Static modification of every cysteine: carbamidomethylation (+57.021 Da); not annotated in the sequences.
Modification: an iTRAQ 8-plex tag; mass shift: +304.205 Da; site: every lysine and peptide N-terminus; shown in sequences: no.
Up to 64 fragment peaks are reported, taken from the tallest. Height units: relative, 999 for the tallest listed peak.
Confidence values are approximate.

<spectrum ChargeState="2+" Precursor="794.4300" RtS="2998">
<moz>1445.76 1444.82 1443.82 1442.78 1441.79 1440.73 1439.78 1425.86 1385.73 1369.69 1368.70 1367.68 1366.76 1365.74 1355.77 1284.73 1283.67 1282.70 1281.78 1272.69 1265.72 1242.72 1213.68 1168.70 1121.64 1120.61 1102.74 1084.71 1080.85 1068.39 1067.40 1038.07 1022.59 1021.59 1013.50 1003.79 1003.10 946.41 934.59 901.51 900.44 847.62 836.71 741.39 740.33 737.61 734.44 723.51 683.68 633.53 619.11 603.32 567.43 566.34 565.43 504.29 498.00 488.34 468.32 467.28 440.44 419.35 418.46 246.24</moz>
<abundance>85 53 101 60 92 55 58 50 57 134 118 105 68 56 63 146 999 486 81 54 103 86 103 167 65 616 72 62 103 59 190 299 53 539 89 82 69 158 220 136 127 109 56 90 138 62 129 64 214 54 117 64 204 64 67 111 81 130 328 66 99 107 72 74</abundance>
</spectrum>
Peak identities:
440.44 → a1
468.32 → b1
504.29 → y4
567.43 → b2
633.53 → y5
723.51 → b4-H2O
734.44 → y6
847.62 → y7
934.59 → y8
1021.59 → y9
1022.59 → y9 iso1
1084.71 → b7
1102.74 → y10-H2O
1120.61 → y10
1121.64 → y10 iso1
1213.68 → b8
1385.73 → a10
Potential peptides:
1. YVSSLTEEISR (secure, 99%)
Calculated mass: 1586.8459 Da
Share of listed intensity explained: 33%
From protein: Protein ERGIC-53 (Lman1, Q62902)
Position in protein: 370-380
Residues the ladder does not order: I9-R11

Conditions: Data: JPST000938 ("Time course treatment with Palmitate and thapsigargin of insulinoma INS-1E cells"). Species: Rattus rattus. Experimental condition: material: INS-1E insulinoma cells; strain: INS-1E. Protein digestion was performed with trypsin. Spectra were acquired by CID fragmentation; the instrument was LTQ Orbitrap Velos. MS2 resolution: low (0.5 m/z tolerance).